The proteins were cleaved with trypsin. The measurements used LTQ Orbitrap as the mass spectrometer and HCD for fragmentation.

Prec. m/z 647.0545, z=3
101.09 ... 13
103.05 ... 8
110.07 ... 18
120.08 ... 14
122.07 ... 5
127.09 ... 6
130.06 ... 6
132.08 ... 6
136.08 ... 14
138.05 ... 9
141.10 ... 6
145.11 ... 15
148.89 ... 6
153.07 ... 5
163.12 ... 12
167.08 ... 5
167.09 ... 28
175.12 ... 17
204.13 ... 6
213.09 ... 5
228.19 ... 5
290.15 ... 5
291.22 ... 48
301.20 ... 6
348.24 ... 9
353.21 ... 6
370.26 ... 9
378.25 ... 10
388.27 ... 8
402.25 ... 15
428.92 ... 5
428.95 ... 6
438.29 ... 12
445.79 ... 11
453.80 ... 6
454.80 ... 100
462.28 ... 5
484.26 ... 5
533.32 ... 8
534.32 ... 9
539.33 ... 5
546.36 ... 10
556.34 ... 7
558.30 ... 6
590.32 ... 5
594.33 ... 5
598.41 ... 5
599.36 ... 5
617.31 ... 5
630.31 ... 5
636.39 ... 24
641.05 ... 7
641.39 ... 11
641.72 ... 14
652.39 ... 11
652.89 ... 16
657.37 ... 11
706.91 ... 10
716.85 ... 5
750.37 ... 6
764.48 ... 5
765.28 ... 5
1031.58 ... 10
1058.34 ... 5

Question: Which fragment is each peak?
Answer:
ion	m/z
y1	291.22
y2	438.29
y3	539.33
y4	636.39
y5^2	454.80
b2	546.36
b6	1031.58
b7^2	652.39
y5-H2O^2	445.79
precursor-H2O^3	641.05
precursor-NH3^3	641.39
immonium F	120.08
precursor-NH3^3+i	641.72
b7^2+i	652.89

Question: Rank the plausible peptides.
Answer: (itraq4)-EK(itraq4)LQEDK(itraq4)PTFK(itraq4)
Confidence: high

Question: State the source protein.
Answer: Caldesmon (CALD1, Q05682), residues 449 to 459.

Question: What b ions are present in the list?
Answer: b2, b6 and b7.